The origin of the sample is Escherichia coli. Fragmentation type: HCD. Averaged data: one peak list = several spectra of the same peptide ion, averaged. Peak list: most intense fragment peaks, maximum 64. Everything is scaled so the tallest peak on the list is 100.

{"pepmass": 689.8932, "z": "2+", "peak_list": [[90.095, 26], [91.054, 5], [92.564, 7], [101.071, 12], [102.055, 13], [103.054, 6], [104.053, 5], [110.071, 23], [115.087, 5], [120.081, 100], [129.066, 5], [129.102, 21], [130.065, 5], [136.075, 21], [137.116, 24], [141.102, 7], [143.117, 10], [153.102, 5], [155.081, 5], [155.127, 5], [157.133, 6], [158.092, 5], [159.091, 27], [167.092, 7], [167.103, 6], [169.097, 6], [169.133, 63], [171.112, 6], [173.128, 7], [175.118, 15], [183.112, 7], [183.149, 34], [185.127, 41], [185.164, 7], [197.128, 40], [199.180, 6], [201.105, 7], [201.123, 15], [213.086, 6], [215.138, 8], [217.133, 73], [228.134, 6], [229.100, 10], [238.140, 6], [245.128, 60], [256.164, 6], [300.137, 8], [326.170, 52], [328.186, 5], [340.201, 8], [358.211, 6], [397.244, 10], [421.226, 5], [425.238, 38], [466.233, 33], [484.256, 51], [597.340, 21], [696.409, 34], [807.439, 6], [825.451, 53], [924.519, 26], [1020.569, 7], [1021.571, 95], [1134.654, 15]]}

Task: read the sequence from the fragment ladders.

From precursor m/z 689.8932 and charge 2+, the neutral mass comes to 1377.772 Da.

For the y series, read from the C-terminus and start from water plus a proton (19.018):
y1 185.127: +166.109 = R(+10.01)
y2 256.164: +71.037 = A
y4 484.256: +228.092 = possibly D + L/I, or E + V, or M + P, or N + N
y5 597.340: +113.084 = L/I
y6 696.409: +99.069 = V
y7 825.451: +129.042 = E
y8 924.519: +99.068 = V
y9 1021.571: +97.052 = P
y10 1134.654: +113.083 = L/I
The last y ion falls 244.13 short of MH+, which corresponds to possibly F + P, or L/I + M

b series, N-terminal residue first, counted from a proton (1.007):
b2 245.128: +244.121 = possibly F + P, or L/I + M
b3 358.211: +113.083 = L/I

These steps get as far as [244.121]LPVEVL[228.092]AR(+10.01), leaving the gaps open. I and L are not distinguished.

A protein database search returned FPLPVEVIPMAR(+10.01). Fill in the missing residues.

FP accounts for the 244.121 gap (calc. 244.121).
PM accounts for the 228.092 gap (calc. 228.093).
Total: 1377.772 Da calculated, 1377.772 Da from the precursor.

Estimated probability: 0.99
Assigned peaks: {"120.08": "imm(F)", "1021.57": "y9", "217.13": "a2", "169.13": "internal PV-CO", "245.13": "b2", "825.45": "y7", "326.17": "internal PVE", "484.26": "y4", "185.13": "y1", "197.13": "internal PV", "425.24": "internal PVEV", "696.41": "y6", "924.52": "y8", "597.34": "y5", "1134.65": "y10", "102.06": "imm(E)", "229.10": "internal PM", "300.14": "internal PMA", "340.20": "b3-H2O", "201.11": "internal PM-CO", "256.16": "y2", "358.21": "b3", "807.44": "y7-H2O", "328.19": "internal VEV", "104.05": "imm(M)"}